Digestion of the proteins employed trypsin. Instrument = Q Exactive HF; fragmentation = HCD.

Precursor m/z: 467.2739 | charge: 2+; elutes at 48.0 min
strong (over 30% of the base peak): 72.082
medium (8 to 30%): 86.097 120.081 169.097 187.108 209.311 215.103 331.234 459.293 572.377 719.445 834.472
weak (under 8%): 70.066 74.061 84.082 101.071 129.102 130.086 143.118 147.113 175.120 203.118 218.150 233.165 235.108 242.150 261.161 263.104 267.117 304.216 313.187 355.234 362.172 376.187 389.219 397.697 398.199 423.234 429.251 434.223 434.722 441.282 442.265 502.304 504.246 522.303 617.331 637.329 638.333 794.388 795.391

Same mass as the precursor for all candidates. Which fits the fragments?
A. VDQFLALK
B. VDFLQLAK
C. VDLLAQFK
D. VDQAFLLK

Answer: B, VDFLQLAK.

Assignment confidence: 0.99
Peaks accounted for: imm. V = 72.082 | imm. F = 120.081 | a2 = 187.108 | b2 = 215.103 | y6 = 719.445 | y5 = 572.377 | imm. L/I = 86.097 | y7 = 834.472 | y4 = 459.293 | y3 = 331.234 | y2 = 218.150 | int. FLQ = 389.219 | int. LQ = 242.150 | y1 = 147.113 | imm. Q = 101.071 | y4-NH3 = 442.265 | int. FL-CO = 233.165 | int. DFL = 376.187 | y1-H2O = 129.102 | b3 = 362.172 | int. DF = 263.104 | int. DFLQ = 504.246 | y4-H2O = 441.282 | y1-NH3 = 130.086 | int. DF-CO = 235.108 | int. QLA = 313.187 | int. LQL = 355.234 | int. FL = 261.161 | imm. K-NH3 = 84.082 | int. FLQL = 502.304